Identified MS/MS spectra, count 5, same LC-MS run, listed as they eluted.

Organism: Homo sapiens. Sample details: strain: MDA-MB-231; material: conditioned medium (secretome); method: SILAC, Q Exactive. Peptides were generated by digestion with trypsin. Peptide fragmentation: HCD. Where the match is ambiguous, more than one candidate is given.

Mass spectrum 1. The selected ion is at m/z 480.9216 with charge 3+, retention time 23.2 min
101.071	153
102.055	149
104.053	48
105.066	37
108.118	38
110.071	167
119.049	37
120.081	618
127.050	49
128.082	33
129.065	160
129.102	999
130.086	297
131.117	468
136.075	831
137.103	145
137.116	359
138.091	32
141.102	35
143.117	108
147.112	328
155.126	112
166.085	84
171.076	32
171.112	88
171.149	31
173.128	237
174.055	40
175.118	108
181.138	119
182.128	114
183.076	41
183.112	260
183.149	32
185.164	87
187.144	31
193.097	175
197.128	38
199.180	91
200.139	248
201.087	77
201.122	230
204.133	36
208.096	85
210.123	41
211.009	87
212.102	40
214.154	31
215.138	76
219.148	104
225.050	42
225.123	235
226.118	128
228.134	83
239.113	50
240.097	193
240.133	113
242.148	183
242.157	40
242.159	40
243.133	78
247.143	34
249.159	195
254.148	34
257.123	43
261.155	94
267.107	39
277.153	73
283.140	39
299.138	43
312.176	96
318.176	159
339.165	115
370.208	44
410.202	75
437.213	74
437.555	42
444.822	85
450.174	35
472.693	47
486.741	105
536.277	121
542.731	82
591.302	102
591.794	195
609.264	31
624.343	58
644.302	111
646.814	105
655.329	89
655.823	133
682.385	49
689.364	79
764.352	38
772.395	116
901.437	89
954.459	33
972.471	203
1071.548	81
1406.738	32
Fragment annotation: 147.112: y1 +K; 261.155: y2 +N; 318.176: y3 +G; 644.302: y5 +YY; 772.395: y6 +K; 901.437: y7 +E; 972.471: y8 +A; 486.741: y8++; 1071.548: y9 +V; 536.277: y9++; 242.148: b2 +LQ; 370.208: b3 +Q; 129.102: y1-H2O; 130.086: y1-NH3; 954.459: y8-H2O; 591.302: y10-H2O++; 591.794: y10-NH3++; 655.329: y11-H2O++; 655.823: y11-NH3++; 225.123: b2-NH3; 214.154: a2; 101.071: imm. Q; 102.055: imm. E; 136.075: imm. Y
Proposed sequence: LQQVAEKYYGNK
Match probability: 99%
Modifications: none; Precursor mass error: +1.4 ppm; Protein match: UDP-N-acetylhexosamine pyrophosphorylase (UAP1, Q16222); Species: Homo sapiens; Order taken from the database: L1-Q2

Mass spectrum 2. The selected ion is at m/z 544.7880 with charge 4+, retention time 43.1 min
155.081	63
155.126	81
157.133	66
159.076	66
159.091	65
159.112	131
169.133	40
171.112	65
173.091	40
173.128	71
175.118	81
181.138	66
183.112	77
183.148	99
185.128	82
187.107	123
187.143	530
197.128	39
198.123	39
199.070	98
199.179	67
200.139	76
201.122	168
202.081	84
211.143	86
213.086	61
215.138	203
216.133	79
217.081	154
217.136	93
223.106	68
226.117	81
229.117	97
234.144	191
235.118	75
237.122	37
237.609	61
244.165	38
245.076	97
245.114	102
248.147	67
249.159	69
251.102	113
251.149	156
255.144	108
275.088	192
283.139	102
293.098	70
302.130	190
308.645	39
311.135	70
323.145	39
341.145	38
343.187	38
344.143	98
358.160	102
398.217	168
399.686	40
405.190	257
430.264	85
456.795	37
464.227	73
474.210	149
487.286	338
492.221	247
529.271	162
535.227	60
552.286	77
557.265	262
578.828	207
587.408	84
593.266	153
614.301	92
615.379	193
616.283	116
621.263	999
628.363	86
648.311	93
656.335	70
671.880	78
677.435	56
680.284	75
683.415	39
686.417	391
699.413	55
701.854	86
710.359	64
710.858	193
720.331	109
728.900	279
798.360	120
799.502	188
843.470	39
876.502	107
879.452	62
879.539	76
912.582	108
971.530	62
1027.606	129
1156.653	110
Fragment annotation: 234.144: y2 +SK; 430.264: y4 +PV; 487.286: y5 +G; 615.379: y6 +K; 686.417: y7 +A; 799.502: y8 +I; 912.582: y9 +L; 456.795: y9++; 1027.606: y10 +D; 1156.653: y11 +E; 578.828: y11++; 628.363: y12++ +V; 671.880: y13++ +S; 728.900: y15++ +GG; 405.190: b3 +RTM[+15.9949]; 492.221: b4 +S; 621.263: b5 +E; 311.135: b5++; 720.331: b6 +V; 216.133: y2-H2O; 474.210: b4-H2O; 237.609: b4-H2O++; 557.265: b5-CH4SO; 302.130: b5-H2O++; 656.335: b6-CH4SO; 464.227: a4; 593.266: a5; 202.081: internal-GGS; 344.143: internal-VED; 358.160: internal-EDL
Proposed sequence: RTM[+15.9949]SEVGGSVEDLIAKGPVSK
Match probability: 99%
Modifications: oxidation on M3; Precursor mass error: +1.1 ppm; Protein match: Cathepsin D (CTSD, P07339); Species: Homo sapiens; Order taken from the database: R1-M3, P18-V19, S20-K21

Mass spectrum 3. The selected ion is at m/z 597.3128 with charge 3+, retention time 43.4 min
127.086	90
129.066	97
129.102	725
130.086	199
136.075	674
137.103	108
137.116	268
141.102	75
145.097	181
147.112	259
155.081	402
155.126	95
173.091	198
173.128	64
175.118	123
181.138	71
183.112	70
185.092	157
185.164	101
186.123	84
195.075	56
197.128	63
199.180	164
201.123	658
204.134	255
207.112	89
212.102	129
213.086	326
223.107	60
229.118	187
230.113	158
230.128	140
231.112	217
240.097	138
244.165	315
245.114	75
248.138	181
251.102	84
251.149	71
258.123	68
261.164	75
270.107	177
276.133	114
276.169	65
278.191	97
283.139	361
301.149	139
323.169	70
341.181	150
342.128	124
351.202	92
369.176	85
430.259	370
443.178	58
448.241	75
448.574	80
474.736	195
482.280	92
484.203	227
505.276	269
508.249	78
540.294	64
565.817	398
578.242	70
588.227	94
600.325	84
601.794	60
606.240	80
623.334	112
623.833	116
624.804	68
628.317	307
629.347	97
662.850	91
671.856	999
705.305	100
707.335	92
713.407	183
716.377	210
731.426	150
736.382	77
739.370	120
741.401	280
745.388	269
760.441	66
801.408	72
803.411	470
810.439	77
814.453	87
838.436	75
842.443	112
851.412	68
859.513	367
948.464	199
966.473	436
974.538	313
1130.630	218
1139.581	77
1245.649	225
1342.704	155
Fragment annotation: 147.112: y1 +K; 204.134: y2 +G; 351.202: y3 +F; 505.276: y5 +PG; 760.441: y7 +RV; 859.513: y8 +V; 430.259: y8++; 974.538: y9 +D; 1130.630: y11 +GV; 565.817: y11++; 1245.649: y12 +D; 623.334: y12++; 1342.704: y13 +P; 671.856: y13++; 745.388: y14++ +F; 173.091: b2 +AT; 301.149: b3 +Q; 129.102: y1-H2O; 130.086: y1-NH3; 186.123: y2-H2O; 662.850: y13-H2O++; 736.382: y14-H2O++; 155.081: b2-H2O; 283.139: b3-H2O; 145.097: a2; 270.107: internal-PDG; 369.176: internal-PDGV; 484.203: internal-PDGVD; 623.833: y12++ iso1
Proposed sequence: ATQFPDGVDVRVPGFGK
Match probability: 99%
Modifications: none; Precursor mass error: +0.4 ppm; Protein match: Lysosomal phospholipase A and acyltransferase (PLA2G15, Q8NCC3); Species: Homo sapiens; Order taken from the database: A1-T2, G7-V8, R11-V12, P13-G14

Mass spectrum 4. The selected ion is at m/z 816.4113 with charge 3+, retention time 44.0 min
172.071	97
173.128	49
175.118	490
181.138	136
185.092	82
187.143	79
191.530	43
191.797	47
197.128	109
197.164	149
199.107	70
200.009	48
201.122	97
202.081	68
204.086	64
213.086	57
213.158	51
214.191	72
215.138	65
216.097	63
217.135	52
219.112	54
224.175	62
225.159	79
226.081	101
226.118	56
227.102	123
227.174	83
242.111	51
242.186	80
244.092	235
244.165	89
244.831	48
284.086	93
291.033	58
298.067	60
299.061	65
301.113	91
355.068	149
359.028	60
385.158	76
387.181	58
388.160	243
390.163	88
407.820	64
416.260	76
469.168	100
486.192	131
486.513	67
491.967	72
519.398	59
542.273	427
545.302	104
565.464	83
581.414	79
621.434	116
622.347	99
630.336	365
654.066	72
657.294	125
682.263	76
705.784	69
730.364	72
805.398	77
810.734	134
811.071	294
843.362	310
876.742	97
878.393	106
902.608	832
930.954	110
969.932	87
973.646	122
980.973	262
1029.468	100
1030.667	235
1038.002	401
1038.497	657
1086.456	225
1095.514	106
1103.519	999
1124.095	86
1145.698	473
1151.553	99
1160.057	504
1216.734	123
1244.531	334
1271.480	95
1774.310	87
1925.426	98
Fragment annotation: 175.118: y1 +R; 416.260: y3 +IQ; 545.302: y4 +E; 630.336: y10++; 980.973: y16++; 1038.002: y17++ +N; 1103.519: y18++ +M; 1160.057: y19++ +L; 242.186: b2 +KL; 1151.553: y19-NH3++; 224.175: b2-H2O; 225.159: b2-NH3; 214.191: a2; 810.734: parent-NH3+++; 811.071: parent-NH3+++ iso1; 1038.497: y17++ iso1
Proposed sequence: KLMNTNDLEESRQLTEEIQR
Match probability: 90%
Modifications: none; Precursor mass error: -0.1 ppm; Protein match: Legumain (LGMN, Q99538); Species: Homo sapiens; Order taken from the database: T5-E10, S11-E16, I18-Q19

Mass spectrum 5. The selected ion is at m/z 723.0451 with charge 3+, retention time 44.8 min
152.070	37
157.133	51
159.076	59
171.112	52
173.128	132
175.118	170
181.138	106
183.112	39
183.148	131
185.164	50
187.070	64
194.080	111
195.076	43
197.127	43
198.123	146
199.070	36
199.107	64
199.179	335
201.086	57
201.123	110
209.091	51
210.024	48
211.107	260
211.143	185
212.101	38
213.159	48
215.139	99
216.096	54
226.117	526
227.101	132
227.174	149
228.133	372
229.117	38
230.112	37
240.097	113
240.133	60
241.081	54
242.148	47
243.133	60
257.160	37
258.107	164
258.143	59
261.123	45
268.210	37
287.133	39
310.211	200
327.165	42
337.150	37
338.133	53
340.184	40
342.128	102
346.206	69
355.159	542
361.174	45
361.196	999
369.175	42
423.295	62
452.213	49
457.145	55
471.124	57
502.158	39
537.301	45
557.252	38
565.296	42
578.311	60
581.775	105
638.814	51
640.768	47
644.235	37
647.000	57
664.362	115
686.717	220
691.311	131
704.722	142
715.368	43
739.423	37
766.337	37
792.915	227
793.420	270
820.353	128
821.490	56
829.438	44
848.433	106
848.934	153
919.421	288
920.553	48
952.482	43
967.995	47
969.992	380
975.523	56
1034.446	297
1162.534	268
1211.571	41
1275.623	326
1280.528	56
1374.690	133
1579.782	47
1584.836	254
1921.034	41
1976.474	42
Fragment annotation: 175.118: y1 +R; 361.196: y2 +W; 691.311: y5 +NTD; 820.353: y6 +E; 919.421: y7 +V; 1034.446: y8 +D; 1162.534: y9 +K; 581.775: y9++; 1275.623: y10 +L; 1374.690: y11 +V; 1584.836: y13 +PL; 792.915: y13++; 969.992: y16++ +PQE; 647.000: y16+++; 228.133: b2 +VQ; 848.433: y14-H2O++; 211.107: b2-NH3; 183.148: internal-PL-CO; 185.164: internal-LV-CO; 198.123: internal-QP-CO; 199.107: internal-EP-CO; 201.123: internal-VE-CO; 209.091: internal-EP-H2O; 211.143: internal-PL; 213.159: internal-LV; 216.096: internal-NT; 226.117: internal-QP; 227.101: internal-EP; 229.117: internal-VE; 230.112: internal-QE-CO; 240.097: internal-QE-H2O; 258.107: internal-QE; 310.211: internal-PLV; 337.150: internal-PQE-H2O; 340.184: internal-EPL; 355.159: internal-PQE; 423.295: internal-PLVL; 452.213: internal-PQEP; 565.296: internal-PQEPL; 664.362: internal-PQEPLV; 793.420: y13++ iso1; 848.934: y14-H2O++ iso1
Proposed sequence: VQPQEPLVLKDVENTDWR with an M+1 precursor
Match probability: 90%
Modifications: none; Protein match: Kunitz-type protease inhibitor 1 (SPINT1, O43278); Species: Homo sapiens; Order taken from the database: V1-Q2, P3-E5, P6-L7, N14-D16